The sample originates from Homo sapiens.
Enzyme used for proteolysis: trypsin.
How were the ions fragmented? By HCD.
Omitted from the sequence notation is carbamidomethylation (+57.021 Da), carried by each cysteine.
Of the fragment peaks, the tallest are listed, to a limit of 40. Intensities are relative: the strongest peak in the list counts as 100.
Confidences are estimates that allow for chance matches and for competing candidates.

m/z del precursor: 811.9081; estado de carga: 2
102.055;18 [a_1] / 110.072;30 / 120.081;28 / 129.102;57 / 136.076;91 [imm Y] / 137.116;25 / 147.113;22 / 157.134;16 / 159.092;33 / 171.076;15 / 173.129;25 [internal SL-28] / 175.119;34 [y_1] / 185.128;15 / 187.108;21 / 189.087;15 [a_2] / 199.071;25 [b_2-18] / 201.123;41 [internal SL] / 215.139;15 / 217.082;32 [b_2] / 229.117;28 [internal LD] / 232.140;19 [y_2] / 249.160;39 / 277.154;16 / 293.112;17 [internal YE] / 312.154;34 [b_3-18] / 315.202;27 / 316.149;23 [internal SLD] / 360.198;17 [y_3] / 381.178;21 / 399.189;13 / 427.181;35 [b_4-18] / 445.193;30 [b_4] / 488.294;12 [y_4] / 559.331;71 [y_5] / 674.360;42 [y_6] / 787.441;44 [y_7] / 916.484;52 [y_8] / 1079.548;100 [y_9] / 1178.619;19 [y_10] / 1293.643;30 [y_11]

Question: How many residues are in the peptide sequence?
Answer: 14 residues in total.

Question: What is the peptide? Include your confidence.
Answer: ESLDVYELDAKQGR
Confidence: 99%